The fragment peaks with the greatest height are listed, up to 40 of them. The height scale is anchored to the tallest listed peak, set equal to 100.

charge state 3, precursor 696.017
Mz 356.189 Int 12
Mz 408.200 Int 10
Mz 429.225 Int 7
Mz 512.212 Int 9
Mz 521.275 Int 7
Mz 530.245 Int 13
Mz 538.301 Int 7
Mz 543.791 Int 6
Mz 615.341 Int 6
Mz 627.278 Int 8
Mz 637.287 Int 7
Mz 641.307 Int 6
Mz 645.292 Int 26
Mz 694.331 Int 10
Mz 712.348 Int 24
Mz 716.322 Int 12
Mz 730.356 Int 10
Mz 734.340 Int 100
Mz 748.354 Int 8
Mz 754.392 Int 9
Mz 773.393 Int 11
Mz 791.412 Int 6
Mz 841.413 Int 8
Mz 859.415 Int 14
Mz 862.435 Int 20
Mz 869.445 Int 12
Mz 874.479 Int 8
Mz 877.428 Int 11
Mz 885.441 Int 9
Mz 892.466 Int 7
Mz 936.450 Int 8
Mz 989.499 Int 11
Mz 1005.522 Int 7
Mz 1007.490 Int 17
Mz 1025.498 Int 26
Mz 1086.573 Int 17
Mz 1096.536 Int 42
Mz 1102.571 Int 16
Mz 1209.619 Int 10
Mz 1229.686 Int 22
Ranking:
#1 QVQC[Propionamide]ISFIAYKPPSFTDA, probability 85%
Modified residues: propionamide on C4
Molecular formula: C96H144N22O28S
Monoisotopic mass: 2085.0241 Da
Explained intensity: 59%
Measured neutral mass: 2085.029 Da
Order not shown by the fragments: Q1-Q3, I5-S6, P13-A18
Ion assignments: b3 at 356.189; b4 at 530.245; y6 at 637.287; internal PPSFTD at 645.292; b6-H2O at 712.348; y7-H2O at 716.322; b6 at 730.356; y7 at 734.340; b7-H2O at 859.415; y8 at 862.435; b7 at 877.428; y9-H2O at 1007.490; y9 at 1025.498; y10 at 1096.536; y11 at 1209.619

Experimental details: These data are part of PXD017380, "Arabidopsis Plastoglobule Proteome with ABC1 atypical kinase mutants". Species: Arabidopsis thaliana. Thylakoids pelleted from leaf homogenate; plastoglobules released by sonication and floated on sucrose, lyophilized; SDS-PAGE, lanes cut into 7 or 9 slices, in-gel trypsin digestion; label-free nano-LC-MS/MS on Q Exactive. Sample conditions: strain: Col-0; time: 2.5 weeks growth; medium: soil, 16 hour photoperiod. Digestion was done with trypsin. Instrument | Q Exactive.